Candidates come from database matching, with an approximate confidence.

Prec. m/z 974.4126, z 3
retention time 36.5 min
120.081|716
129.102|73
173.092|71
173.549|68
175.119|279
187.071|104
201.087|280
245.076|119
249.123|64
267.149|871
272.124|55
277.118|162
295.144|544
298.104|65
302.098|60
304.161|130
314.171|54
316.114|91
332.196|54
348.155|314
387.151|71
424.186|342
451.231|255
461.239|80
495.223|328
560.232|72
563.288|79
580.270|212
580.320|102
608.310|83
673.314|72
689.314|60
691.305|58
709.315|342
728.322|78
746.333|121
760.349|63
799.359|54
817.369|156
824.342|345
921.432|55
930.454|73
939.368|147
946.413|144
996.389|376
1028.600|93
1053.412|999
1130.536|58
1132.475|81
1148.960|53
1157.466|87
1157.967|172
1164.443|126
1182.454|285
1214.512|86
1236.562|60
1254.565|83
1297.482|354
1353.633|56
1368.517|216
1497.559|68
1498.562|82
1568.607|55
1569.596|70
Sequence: FFEALGSGDKDSVAEADEGGDDEEFER
Probability: 99%
Could also be: none in contention
Mass error: +0.0 ppm
Bond coverage: 19 of 26
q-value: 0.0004
Observed mass: 2920.216 Da
Ion assignments:
mz,ion
120.081,Imm-F
173.092,EA-CO internal
175.119,y1
187.071,AD internal
201.087,EA internal
245.076,DE internal
249.123,FE-CO internal
267.149,a2
272.124,AEA internal
277.118,FE internal
295.144,b2
298.104,EAD-H2O internal
302.098,DEG internal
304.161,y2
314.171,EAL internal
316.114,EAD internal
348.155,FEA internal
387.151,AEAD internal
424.186,b3
451.231,y3
461.239,FEAL internal
495.223,b4
580.270,y4
608.310,b5
691.305,y5-H2O
709.315,y5
824.342,y6
939.368,y7
996.389,y8
1053.412,y9
1148.960,y22-NH3²⁺
1157.466,y22²⁺
1157.967,y22²⁺ isotope
1164.443,y10-H2O
1182.454,y10
1236.562,b12-H2O
1254.565,b12
1297.482,y11
1353.633,b13
1368.517,y12
1497.559,y13
1498.562,y13 isotope
1568.607,y14

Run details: The peptides result from digestion with trypsin. Measured on Orbitrap Fusion.